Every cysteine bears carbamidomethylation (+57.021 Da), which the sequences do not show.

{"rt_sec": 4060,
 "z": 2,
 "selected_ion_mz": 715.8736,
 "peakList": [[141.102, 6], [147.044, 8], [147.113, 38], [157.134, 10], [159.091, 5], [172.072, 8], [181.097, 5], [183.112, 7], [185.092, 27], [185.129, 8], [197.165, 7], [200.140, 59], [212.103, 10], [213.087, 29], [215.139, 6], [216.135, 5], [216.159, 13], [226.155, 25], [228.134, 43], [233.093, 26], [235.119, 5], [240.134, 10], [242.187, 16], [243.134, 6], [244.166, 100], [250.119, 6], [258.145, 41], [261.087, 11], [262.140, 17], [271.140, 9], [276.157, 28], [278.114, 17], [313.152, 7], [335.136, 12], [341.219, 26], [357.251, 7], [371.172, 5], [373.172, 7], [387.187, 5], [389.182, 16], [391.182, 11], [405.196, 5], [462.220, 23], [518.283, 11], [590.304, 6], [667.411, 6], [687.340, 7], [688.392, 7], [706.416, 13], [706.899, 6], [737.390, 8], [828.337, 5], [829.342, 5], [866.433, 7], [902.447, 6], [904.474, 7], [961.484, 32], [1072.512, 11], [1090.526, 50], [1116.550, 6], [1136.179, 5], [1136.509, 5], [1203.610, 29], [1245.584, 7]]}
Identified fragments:
147.113	y1
200.140	a2
215.139	internal-IE-28
228.134	b2
243.134	internal-IE
258.145	y2-18
276.157	y2
341.219	b3
387.187	y3-18
405.196	y3
518.283	y4
688.392	y6
961.484	y9
1072.512	y10-18
1090.526	y10
1203.610	y11
Shortlist: {"NLIEGSEAVLEEK": "almost certain"}
Molecular formula: C61H103N15O24
Calculated monoisotopic mass: 1429.7300 Da
Bonds covered: 8 of 12
Protein's organism: Bos taurus
Residues whose order the peaks leave open: N1-L2, G5-E7, A8-V9

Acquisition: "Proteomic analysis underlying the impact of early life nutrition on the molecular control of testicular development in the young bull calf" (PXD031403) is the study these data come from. Source species: Bos taurus. Enzyme: trypsin. Acquisition details: instrument Q Exactive, fragmentation HCD.